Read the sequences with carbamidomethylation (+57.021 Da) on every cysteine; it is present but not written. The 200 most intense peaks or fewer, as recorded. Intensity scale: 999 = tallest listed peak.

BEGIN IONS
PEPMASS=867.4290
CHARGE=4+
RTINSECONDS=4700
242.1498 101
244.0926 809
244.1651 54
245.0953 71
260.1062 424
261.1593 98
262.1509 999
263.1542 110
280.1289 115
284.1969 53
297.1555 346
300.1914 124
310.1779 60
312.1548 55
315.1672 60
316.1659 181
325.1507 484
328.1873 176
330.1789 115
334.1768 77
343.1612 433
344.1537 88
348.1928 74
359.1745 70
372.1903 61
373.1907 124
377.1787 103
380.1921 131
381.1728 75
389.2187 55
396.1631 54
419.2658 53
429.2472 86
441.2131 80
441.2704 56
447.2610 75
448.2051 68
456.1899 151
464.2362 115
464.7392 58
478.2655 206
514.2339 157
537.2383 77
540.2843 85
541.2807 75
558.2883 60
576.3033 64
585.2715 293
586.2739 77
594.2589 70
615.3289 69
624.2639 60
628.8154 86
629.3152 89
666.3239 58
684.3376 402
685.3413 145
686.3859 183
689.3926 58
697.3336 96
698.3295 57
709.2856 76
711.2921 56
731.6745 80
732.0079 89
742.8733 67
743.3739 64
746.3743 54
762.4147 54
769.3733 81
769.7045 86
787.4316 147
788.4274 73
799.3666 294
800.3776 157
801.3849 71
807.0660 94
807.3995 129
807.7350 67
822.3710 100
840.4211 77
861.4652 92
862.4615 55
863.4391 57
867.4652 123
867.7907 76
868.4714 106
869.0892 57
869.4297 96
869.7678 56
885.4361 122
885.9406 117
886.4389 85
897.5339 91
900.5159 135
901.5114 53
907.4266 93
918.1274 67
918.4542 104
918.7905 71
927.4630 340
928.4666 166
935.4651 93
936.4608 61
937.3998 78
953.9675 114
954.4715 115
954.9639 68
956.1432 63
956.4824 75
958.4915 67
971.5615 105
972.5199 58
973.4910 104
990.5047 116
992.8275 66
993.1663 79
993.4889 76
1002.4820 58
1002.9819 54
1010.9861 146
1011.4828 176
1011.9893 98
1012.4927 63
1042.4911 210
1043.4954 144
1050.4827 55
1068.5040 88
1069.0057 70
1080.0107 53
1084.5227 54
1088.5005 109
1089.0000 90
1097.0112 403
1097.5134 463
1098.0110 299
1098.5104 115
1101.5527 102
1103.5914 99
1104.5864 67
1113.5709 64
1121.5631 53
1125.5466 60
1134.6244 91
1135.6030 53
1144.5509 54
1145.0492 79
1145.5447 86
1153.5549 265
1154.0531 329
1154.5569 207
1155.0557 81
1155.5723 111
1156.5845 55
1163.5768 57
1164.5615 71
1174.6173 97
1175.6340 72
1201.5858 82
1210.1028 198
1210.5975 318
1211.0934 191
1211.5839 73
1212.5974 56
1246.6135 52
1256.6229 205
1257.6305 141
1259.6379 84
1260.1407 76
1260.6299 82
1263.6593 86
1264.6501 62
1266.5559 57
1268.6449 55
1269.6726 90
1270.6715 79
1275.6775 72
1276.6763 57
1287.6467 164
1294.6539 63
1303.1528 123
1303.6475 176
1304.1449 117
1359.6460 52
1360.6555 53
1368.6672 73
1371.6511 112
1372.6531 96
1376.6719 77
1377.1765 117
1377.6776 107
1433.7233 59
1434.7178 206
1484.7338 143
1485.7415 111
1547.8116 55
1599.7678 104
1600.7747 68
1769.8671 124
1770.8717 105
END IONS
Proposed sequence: ENVMQLFSVLLGDNHGLDIDTLDKDVAHDSR, secure, 99%
Mods: none; Formula: C148H236N42O52S; Cleavages seen: 24 of 30; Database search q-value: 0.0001; Protein match: Glycine dehydrogenase (decarboxylating) (gcvP, Q8XD33); Position in protein: 431-461; Protein's organism: Escherichia coli; Measured neutral mass: 3465.687 Da
Peak annotations: internal QL 242.1498, b2 244.0926, b2 M+1 245.0953, internal MQ 260.1062, internal LF 261.1593, y2 262.1509, y2 M+1 263.1542, internal LLG 284.1969, internal SVL 300.1914, a3 315.1672, internal FSV-H2O 316.1659, b3-H2O 325.1507, internal LFS-H2O 330.1789, internal FSV 334.1768, b3 343.1612, internal LFS 348.1928, internal VMQ 359.1745, internal MQL 373.1907, y3 377.1787, internal QLF 389.2187, internal LFSV 447.2610, b4-H2O 456.1899, y8^2 464.2362, y8^2 M+1 464.7392, y4 514.2339, y5 585.2715, y5 M+1 586.2739, y11^2 628.8154, y11^2 M+1 629.3152, y6 684.3376, y6 M+1 685.3413, b6-H2O 697.3336, y20^3 731.6745, y20^3 M+1 732.0079, y13^2 742.8733, y13^2 M+1 743.3739, y21^3 769.3733, y21^3 M+1 769.7045, y7 799.3666, y22^3 807.0660, y22^3 M+1 807.3995, y22^3 M+2 807.7350, b15-H2O^2 840.4211, y16^2 885.4361, y16^2 M+1 885.9406, y16^2 M+2 886.4389, y25^3 918.1274, y25^3 M+1 918.4542, y25^3 M+2 918.7905, y8 927.4630, y8 M+1 928.4666, y17^2 953.9675, y17^2 M+1 954.4715, y18-NH3^2 1002.4820, y18-NH3^2 M+1 1002.9819, y18^2 1010.9861, y18^2 M+1 1011.4828, y18^2 M+2 1011.9893, y18^2 M+3 1012.4927, y9 1042.4911, y9 M+1 1043.4954, y19^2 1068.5040, y19^2 M+1 1069.0057, y20-NH3^2 1088.5005, y20-NH3^2 M+1 1089.0000, y20^2 1097.0112, y20^2 M+1 1097.5134, y20^2 M+2 1098.0110, y20^2 M+3 1098.5104, y21^2 1153.5549, y21^2 M+1 1154.0531, y21^2 M+2 1154.5569, y21^2 M+3 1155.0557, y22-NH3^2 1201.5858, y22^2 1210.1028, y22^2 M+1 1210.5975, y22^2 M+2 1211.0934, y11 1256.6229, y11 M+1 1257.6305, y23^2 1259.6379, y23^2 M+1 1260.1407, y24^2 1303.1528, y24^2 M+1 1303.6475, y24^2 M+2 1304.1449, y12 1371.6511, y12 M+1 1372.6531, y25^2 1376.6719, y25^2 M+1 1377.1765, y25^2 M+2 1377.6776, y13 1484.7338, y13 M+1 1485.7415, y14 1599.7678, y14 M+1 1600.7747, y16 1769.8671, y16 M+1 1770.8717

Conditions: The biological material was derived from Escherichia coli. The protein sample was treated with trypsin for digestion. Instrument used: Q Exactive. Fragmentation used: HCD.